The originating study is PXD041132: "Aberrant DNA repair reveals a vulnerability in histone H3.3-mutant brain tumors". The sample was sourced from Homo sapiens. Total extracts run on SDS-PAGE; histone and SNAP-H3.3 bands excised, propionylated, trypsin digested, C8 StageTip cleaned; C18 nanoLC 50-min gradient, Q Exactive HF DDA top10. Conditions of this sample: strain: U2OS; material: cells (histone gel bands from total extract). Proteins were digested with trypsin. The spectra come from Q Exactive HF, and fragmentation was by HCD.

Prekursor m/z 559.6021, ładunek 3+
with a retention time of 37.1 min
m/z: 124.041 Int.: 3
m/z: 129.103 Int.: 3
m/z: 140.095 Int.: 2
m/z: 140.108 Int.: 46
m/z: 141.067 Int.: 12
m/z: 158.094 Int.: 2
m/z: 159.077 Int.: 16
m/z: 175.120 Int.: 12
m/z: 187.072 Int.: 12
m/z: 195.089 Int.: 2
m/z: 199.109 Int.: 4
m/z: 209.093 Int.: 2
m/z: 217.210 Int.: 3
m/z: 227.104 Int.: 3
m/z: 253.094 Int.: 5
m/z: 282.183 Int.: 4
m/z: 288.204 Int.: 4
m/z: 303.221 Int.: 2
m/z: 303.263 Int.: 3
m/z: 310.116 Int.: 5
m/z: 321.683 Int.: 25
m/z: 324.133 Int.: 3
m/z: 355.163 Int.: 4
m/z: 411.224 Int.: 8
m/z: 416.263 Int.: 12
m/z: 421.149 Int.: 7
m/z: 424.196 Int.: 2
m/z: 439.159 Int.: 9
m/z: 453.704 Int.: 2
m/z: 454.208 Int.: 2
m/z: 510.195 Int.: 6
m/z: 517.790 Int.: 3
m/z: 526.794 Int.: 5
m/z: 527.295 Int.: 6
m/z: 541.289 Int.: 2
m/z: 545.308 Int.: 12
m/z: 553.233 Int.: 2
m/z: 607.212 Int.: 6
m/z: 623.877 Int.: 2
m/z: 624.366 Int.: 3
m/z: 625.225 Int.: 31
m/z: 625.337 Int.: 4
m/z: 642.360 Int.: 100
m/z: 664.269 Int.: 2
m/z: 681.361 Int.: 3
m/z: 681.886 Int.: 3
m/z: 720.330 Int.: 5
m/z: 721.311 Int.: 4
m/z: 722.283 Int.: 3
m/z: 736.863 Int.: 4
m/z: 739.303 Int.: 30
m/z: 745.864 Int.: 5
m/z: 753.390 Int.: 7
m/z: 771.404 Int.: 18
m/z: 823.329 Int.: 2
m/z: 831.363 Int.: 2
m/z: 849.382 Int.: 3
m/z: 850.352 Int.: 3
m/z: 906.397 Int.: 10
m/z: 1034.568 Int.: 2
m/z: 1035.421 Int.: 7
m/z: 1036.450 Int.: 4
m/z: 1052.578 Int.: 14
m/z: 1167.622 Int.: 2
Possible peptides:
1. GEEGHDPK[Propionyl]EPEQLR (prob. 90%)
Chemical formula: C70H109N21O27
Calculated mass: 1675.7802 Da
Protein match: Heterogeneous nuclear ribonucleoprotein A3 (HNRNPA3, P51991)
Protein positions: 22-35
Measured neutral mass: 1675.784 Da
Order not fixed by the main ion series: G1-E2, E3-H5
Identified fragments: 158.094: y1-17 | 159.077: a2 | 175.120: y1 | 187.072: b2 | 195.089: int. GH | 199.109: int. EP-28 | 209.093: int. EP-18 | 227.104: int. EP | 253.094: int. HD | 282.183: int. PK[Propionyl] | 288.204: y2 | 310.116: int. GHD | 321.683: y5^2+ | 324.133: int. EGH | 355.163: int. PEQ | 411.224: int. PK[Propionyl]E | 416.263: y3 | 439.159: int. EGHD | 453.704: b8^2+ | 454.208: b8^2+ M+1 | 510.195: b5 | 517.790: y8-18^2+ | 526.794: y8^2+ | 527.295: y4-18 | 545.308: y4 | 607.212: b6-18 | 625.225: b6 | 625.337: y5-17 | 642.360: y5 | 722.283: b7 | 736.863: y12-18^2+ | 745.864: y12^2+ | 753.390: y6-18 | 771.404: y6 | 906.397: b8 | 1034.568: y8-18 | 1052.578: y8